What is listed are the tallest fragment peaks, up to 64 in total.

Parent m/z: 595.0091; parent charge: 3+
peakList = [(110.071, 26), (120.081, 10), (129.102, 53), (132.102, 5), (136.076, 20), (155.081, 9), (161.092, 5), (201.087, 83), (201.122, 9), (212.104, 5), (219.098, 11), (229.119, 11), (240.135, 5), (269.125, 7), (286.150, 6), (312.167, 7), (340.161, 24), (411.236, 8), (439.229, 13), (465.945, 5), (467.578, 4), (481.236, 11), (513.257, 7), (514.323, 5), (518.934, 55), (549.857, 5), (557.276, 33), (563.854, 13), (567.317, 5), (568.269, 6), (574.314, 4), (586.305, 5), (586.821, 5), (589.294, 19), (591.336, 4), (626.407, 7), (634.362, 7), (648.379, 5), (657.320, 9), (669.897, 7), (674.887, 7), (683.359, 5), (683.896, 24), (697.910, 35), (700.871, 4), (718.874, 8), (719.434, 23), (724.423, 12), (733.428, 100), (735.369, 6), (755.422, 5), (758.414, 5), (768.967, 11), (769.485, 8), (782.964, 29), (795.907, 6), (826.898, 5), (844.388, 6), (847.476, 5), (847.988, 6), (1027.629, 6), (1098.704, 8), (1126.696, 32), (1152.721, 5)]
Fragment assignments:
y2-H2O	201.087
internal PGG	212.104
y2	219.098
internal PGGG	269.125
internal PGGGA	340.161
internal PGGGAV	439.229
b10++	563.854
y8	657.320
b14++	697.910
b15-H2O++	724.423
b15++	733.428
b16++	782.964
b17++	847.476
b9	1027.629
a10	1098.704
b10	1126.696
Leading candidate: KRVLESKSVVPGGGAVEA - 0.90
PTMs: none
Monoisotopic mass: 1781.9999 Da
Intensity explained: 44%
Cleavages seen: 6 of 17
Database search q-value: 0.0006
From protein: T-complex protein 1 subunit alpha (TCP1, P17987)
Protein positions: 400-417
Order taken from the database: K1-V9, P11-G14

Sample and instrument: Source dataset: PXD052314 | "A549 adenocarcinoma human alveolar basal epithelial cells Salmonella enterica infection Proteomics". Species listed for the study: Escherichia coli and Homo sapiens. Conditions of this sample: strain: A549; material: cells. Note that the peptides were measured with no protease digestion. These are HCD spectra acquired on Orbitrap Exploris 480.